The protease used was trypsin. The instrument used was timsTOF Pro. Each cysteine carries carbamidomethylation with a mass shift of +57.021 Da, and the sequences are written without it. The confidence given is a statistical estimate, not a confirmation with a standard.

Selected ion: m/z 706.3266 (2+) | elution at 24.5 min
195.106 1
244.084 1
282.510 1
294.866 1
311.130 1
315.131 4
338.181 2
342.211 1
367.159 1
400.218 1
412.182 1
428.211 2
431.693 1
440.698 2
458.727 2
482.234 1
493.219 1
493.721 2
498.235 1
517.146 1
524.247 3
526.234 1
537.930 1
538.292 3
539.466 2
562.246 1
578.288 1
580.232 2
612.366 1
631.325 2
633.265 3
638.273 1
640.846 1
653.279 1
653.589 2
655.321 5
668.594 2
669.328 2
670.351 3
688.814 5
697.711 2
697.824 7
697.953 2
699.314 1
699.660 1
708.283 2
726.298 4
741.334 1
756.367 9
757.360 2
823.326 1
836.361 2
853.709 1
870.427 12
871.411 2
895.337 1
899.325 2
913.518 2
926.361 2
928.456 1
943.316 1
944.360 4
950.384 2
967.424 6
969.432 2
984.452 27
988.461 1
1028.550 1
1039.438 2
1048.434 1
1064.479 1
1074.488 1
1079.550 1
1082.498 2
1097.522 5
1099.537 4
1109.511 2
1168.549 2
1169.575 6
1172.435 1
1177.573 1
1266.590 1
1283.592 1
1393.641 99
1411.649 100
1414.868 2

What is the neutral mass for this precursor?
Result 1410.639 Da; calc: (m/z − 1.00728) × 2.

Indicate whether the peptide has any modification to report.
No, none.

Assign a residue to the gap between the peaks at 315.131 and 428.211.
That is a gap of 113.080, so it matches leucine or isoleucine (L/I) (residue mass 113.084).

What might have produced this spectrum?
QDALNNSMSLYR, confident, 99%

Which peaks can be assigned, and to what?
b3 at 315.131 | y2 at 338.181 | a4 at 400.218 | b4 at 428.211 | b5-H2O at 524.247 | y4 at 538.292 | y5 at 669.328 | prec-NH3++ at 697.824 | b7-NH3 at 726.298 | y6 at 756.367 | y7 at 870.427 | b9-NH3 at 944.360 | y8-NH3 at 967.424 | y8 at 984.452 | b10 at 1074.488 | y9-H2O at 1079.550 | y9 at 1097.522 | y10 at 1168.549 | y11-NH3 at 1266.590 | y11 at 1283.592 | prec at 1411.649

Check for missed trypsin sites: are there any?
Zero.